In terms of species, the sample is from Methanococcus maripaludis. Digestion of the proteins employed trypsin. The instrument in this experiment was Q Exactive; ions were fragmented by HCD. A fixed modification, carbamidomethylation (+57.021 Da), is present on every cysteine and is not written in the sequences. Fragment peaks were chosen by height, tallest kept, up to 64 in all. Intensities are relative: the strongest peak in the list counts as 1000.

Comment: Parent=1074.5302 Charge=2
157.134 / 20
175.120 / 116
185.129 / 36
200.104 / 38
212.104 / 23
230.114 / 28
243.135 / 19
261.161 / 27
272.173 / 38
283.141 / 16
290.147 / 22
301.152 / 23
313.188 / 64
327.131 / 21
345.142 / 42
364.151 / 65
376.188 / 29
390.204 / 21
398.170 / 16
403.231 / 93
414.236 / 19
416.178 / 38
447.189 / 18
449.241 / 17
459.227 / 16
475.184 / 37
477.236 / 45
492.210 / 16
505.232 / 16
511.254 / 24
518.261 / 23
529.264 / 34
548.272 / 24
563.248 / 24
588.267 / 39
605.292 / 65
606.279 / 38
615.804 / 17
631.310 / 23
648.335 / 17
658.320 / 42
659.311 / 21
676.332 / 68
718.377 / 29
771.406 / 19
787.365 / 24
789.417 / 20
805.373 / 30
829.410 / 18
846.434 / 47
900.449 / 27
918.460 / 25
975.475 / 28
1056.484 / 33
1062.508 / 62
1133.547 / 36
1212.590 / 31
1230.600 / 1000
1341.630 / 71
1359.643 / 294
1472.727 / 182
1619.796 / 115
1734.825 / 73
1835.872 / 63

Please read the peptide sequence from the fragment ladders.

A neutral mass of 2147.046 Da follows from the precursor at m/z 1074.5302 with charge 2+.

For the y series, read from the C-terminus and start from water plus a proton (19.018):
y1 175.120: +156.102 = R
y2 290.147: +115.027 = D
y3 403.231: +113.084 = L/I
y4 518.261: +115.030 = D
y5 605.292: +87.031 = S
y6 718.377: +113.085 = L/I
y7 846.434: +128.057 = Q
y8 975.475: +129.041 = E
y9 1062.508: +87.033 = S
y10 1133.547: +71.039 = A
y11 1230.600: +97.053 = P
y12 1359.643: +129.043 = E
y13 1472.727: +113.084 = L/I
y14 1619.796: +147.069 = F
y15 1734.825: +115.029 = D
y16 1835.872: +101.047 = T
Intact peptide (MH+) less the final y ion: 312.18 = a gap, left open

b series, reading in from the N-terminus, initial value a proton (1.007):
b2 185.129: +184.122 = a gap, perhaps A + L/I
b3 313.188: +128.059 = Q
b4 414.236: +101.048 = T
b5 529.264: +115.028 = D
b6 676.332: +147.068 = F
b7 789.417: +113.085 = L/I
b8 918.460: +129.043 = E

The steps fix {184.122}QTDFLEPASEQLSDLDR, where a mass stands for residues that they leave open. L = Leu or Ile.

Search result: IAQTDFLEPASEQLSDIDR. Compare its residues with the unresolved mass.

184.122: IA, 184.121 by calculation
Its calculated mass is 2147.038 Da, and the precursor gives 2147.046.

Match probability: 99%
Fragment matches:
157.134,a2
175.120,y1
185.129,b2
200.104,internal-AQ
212.104,internal-QT-H2O
230.114,internal-QT
243.135,internal-LE
261.161,internal-FL
283.141,internal-AQT-H2O
290.147,y2
301.152,internal-AQT
313.188,b3
327.131,internal-QTD-H2O
345.142,internal-QTD
364.151,internal-TDF
376.188,internal-DFL
390.204,internal-FLE
403.231,y3
414.236,b4
416.178,internal-AQTD
477.236,internal-TDFL
492.210,internal-QTDF
505.232,internal-DFLE
511.254,b5-H2O
518.261,y4
529.264,b5
588.267,y5-NH3
605.292,y5
615.804,y11^2
648.335,a6
658.320,b6-H2O
659.311,b6-NH3
676.332,b6
718.377,y6
771.406,b7-H2O
789.417,b7
829.410,y7-NH3
846.434,y7
900.449,b8-H2O
918.460,b8
975.475,y8
1062.508,y9
1133.547,y10
1212.590,y11-H2O
1230.600,y11
1341.630,y12-H2O
1359.643,y12
1472.727,y13
1619.796,y14
1734.825,y15
1835.872,y16